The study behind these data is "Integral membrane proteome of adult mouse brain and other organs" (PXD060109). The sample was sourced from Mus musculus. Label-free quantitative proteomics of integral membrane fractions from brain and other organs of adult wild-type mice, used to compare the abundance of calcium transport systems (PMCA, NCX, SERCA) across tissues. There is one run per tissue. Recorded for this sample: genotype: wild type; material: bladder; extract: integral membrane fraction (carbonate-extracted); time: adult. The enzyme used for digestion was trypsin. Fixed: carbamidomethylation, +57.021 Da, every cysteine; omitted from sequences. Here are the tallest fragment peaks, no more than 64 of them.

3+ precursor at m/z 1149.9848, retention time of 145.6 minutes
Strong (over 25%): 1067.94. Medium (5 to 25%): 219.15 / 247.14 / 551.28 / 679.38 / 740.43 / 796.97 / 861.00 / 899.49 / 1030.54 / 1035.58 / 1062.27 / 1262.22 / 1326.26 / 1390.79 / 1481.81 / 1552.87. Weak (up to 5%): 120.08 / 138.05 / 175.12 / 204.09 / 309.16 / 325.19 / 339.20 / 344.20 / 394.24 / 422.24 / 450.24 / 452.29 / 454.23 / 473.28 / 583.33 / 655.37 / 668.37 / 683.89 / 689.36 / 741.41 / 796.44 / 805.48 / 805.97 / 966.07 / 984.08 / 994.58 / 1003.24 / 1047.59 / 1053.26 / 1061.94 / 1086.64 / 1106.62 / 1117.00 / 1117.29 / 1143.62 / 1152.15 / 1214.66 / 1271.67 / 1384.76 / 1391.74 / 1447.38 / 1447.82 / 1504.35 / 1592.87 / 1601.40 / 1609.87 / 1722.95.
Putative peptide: no confident match